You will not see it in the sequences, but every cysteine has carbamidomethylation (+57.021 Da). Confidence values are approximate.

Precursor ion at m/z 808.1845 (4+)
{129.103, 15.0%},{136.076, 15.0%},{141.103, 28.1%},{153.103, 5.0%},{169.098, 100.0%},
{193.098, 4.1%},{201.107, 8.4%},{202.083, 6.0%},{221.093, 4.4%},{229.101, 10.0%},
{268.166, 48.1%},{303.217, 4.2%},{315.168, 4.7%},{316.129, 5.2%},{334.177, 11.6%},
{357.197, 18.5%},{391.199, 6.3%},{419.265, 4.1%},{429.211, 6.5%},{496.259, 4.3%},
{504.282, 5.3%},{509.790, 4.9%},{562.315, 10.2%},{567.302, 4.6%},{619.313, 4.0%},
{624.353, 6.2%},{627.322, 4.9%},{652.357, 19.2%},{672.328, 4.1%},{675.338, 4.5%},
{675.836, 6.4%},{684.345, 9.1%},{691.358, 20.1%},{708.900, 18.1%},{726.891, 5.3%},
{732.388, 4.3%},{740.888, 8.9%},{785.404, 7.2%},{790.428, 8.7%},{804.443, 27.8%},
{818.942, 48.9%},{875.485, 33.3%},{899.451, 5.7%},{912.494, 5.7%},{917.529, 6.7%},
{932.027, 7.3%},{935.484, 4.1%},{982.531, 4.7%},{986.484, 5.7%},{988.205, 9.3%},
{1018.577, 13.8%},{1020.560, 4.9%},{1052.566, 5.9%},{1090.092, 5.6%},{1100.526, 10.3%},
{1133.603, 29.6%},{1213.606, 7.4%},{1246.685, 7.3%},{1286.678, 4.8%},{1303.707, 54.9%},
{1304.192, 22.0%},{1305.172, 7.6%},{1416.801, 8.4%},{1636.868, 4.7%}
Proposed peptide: PAVPMKPMSINSNLLGYIGIDTIIEQMRK, secure, 99%
Modifications: none; Elemental formula: C143H241N37O41S3; Mass error: +0.5 ppm; Intensity explained: 83%; Cleavages seen: 20 of 28; Source protein: Neuronal-specific septin-3 (SEPTIN3, Q9UH03); Position in protein: 25-53
What each peak is:
{129.103, 15.0%} <y1-H2O>,{136.076, 15.0%} <Y immonium>,{141.103, 28.1%} <a2>,{153.103, 5.0%} <?>,{169.098, 100.0%} <b2>,
{193.098, 4.1%} <internal GY-CO>,{201.107, 8.4%} <internal PM-CO>,{202.083, 6.0%} <internal NS>,{221.093, 4.4%} <internal GY>,{229.101, 10.0%} <internal PM>,
{268.166, 48.1%} <b3>,{303.217, 4.2%} <y2>,{315.168, 4.7%} <internal SIN>,{316.129, 5.2%} <?>,{334.177, 11.6%} <internal LGY>,
{357.197, 18.5%} <internal PMK>,{391.199, 6.3%} <internal GYIG>,{419.265, 4.1%} <?>,{429.211, 6.5%} <internal INSN>,{496.259, 4.3%} <b5>,
{504.282, 5.3%} <?>,{509.790, 4.9%} <y8++>,{562.315, 10.2%} <y4>,{567.302, 4.6%} <y9++>,{619.313, 4.0%} <?>,
{624.353, 6.2%} <b6>,{627.322, 4.9%} <b12++>,{652.357, 19.2%} <y11++>,{672.328, 4.1%} <?>,{675.338, 4.5%} <b13-H2O++>,
{675.836, 6.4%} <b13-NH3++>,{684.345, 9.1%} <b13++>,{691.358, 20.1%} <y5>,{708.900, 18.1%} <y12++>,{726.891, 5.3%} <?>,
{732.388, 4.3%} <?>,{740.888, 8.9%} <b14++>,{785.404, 7.2%} <?>,{790.428, 8.7%} <y13++>,{804.443, 27.8%} <y6>,
{818.942, 48.9%} <y14++>,{875.485, 33.3%} <y15++>,{899.451, 5.7%} <?>,{912.494, 5.7%} <?>,{917.529, 6.7%} <y7>,
{932.027, 7.3%} <y16++>,{935.484, 4.1%} <?>,{982.531, 4.7%} <?>,{986.484, 5.7%} <?>,{988.205, 9.3%} <?>,
{1018.577, 13.8%} <y8>,{1020.560, 4.9%} <?>,{1052.566, 5.9%} <b10>,{1090.092, 5.6%} <?>,{1100.526, 10.3%} <?>,
{1133.603, 29.6%} <y9>,{1213.606, 7.4%} <?>,{1246.685, 7.3%} <y10>,{1286.678, 4.8%} <y11-NH3>,{1303.707, 54.9%} <y11>,
{1304.192, 22.0%} <?>,{1305.172, 7.6%} <?>,{1416.801, 8.4%} <y12>,{1636.868, 4.7%} <y14>

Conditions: The sample comes from Homo sapiens. The proteins underwent trypsin digestion. Fragmentation method: HCD.